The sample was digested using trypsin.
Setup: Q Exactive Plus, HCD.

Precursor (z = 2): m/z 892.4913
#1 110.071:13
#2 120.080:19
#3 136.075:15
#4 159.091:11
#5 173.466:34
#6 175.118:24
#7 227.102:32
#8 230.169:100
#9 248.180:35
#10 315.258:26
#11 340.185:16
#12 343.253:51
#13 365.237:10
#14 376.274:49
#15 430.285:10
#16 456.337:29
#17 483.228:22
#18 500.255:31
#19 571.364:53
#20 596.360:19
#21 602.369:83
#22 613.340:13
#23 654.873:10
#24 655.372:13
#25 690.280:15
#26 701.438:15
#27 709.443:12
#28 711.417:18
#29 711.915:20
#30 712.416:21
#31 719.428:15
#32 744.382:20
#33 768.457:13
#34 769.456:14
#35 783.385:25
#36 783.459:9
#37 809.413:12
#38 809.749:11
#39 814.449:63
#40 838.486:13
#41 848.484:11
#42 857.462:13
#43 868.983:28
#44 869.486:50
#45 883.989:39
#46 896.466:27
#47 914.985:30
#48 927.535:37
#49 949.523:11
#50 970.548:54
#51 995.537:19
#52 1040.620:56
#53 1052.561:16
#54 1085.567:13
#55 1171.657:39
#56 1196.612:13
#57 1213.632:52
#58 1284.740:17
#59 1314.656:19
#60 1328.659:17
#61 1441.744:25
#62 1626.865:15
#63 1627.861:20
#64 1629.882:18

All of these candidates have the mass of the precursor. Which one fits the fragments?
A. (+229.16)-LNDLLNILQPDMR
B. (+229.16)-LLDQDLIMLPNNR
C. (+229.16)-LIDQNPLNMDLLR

Best fit: B
Matching b and y ions: 3 for A, 18 for B and 8 for C.

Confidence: 0.90
Labelled peaks: 175.118: y1+; 230.169: whole tag; 315.258: a1+; 343.253: b1+; 456.337: b2+; 483.228: y4-NH3+; 500.255: y4+; 571.364: b3+; 613.340: y5+; 744.382: y6+; 814.449: b5+; 857.462: y7+; 883.989: p-NH3++; 927.535: b6+; 970.548: y8+; 1040.620: b7+; 1085.567: y9+; 1171.657: b8+; 1196.612: y10-NH3+; 1213.632: y10+; 1284.740: b9+; 1328.659: y11+; 1441.744: y12+